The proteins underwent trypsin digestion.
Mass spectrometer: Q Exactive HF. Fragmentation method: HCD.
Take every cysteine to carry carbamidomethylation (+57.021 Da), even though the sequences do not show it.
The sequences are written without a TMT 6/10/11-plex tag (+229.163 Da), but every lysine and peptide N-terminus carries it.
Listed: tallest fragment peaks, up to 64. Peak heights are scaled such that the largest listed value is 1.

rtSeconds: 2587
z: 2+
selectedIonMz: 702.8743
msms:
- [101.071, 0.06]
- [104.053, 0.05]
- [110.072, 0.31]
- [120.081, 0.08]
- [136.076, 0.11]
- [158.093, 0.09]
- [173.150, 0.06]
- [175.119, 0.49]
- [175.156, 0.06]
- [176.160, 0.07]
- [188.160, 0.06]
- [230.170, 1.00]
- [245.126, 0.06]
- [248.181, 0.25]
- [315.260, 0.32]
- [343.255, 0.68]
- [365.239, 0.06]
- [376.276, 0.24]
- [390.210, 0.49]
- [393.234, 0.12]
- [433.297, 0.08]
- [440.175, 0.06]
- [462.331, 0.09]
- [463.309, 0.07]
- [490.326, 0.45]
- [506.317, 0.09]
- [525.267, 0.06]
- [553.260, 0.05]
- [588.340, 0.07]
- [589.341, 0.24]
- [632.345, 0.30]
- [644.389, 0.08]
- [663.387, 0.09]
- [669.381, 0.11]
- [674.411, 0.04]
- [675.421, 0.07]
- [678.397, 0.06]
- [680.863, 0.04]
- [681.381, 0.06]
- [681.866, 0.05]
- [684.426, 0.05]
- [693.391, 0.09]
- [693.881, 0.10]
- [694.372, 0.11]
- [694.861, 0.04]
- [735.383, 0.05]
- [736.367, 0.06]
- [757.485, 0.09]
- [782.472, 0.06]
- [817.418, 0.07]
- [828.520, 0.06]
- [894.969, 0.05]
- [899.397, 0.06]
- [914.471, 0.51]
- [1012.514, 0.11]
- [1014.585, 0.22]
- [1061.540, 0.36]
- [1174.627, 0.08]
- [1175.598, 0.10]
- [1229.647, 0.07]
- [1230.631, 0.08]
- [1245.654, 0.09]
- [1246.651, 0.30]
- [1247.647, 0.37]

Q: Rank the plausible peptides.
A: YLYLSTMER
Reliability: 0.99
Close rivals: nothing close

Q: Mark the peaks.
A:
mz,ion
104.053,immonium M
136.076,immonium Y
158.093,y1-17
175.119,y1
230.170,tag ion
365.239,a1
393.234,b1
506.317,b2
669.381,b3
736.367,y6
782.472,b4
1012.514,y8
1230.631,b8
Likely interfering peptide: IFPGLAADQSR, charge 2, m/z 702.40; its peaks: y3 390.210, b2 490.326, b5 757.485, y8 817.418, b6 828.520, y9 914.471, b8 1014.585, y10 1061.540